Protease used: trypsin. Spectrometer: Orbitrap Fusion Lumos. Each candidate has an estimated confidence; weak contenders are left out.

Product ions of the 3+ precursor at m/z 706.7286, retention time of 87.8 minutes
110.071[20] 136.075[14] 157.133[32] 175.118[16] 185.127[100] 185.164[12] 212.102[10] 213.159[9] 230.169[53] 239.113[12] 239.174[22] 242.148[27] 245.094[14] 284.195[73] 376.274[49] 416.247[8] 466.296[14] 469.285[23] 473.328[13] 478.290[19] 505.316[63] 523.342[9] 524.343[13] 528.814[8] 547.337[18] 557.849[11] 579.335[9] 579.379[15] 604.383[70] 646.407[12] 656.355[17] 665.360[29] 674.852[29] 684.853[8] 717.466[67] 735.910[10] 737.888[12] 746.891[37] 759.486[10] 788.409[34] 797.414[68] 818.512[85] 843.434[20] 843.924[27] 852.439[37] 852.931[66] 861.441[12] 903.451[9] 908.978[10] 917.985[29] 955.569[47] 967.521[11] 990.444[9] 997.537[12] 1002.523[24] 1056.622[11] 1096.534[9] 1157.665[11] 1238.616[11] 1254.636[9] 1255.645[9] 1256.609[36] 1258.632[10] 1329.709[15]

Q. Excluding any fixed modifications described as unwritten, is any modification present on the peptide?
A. Yes, list a TMT 6/10/11-plex tag on K17.

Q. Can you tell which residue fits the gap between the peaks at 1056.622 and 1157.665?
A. Measured gap 101.043 versus residue mass 101.048: a match to threonine (T).

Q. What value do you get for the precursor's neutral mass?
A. With 1.00728 as the proton mass, (m/z − 1.00728) × 3 = 2117.164 Da.

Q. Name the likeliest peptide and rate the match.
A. LAVLQTYGDTTHTLVEK[+229.1629] (99%)

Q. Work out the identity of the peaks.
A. y1 (376.274), y2 (505.316), y3 (604.383), y4 (717.466), y5 (818.512), y6 (955.569), y6^2 (478.290), y7 (1056.622), y7^2 (528.814), y8 (1157.665), y8^2 (579.335), y10 (1329.709), y10^2 (665.360), y11^2 (746.891), y12^2 (797.414), y13^2 (861.441), y14^2 (917.985), y15^2 (967.521), b2 (185.127), b3 (284.195), y6-18^2 (469.285), y10-18^2 (656.355), y11-18^2 (737.888), y12-18^2 (788.409), y13-18^2 (852.439), y13-17^2 (852.931), y14-18^2 (908.978), a2 (157.133), int. VL-28 (185.164), int. VL (213.159), int. TH (239.113), int. LQ (242.148), immonium H (110.071), immonium Y (136.075), cleaved tag (230.169)

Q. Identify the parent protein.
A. 4-hydroxyphenylpyruvate dioxygenase (HPD, A0ABI7Z1G3), residues 133 to 149.

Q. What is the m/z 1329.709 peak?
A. m/z 1329.709: y10, the last 10 residues (GDTTHTLVEK), charge 1+.

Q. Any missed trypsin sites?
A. None present.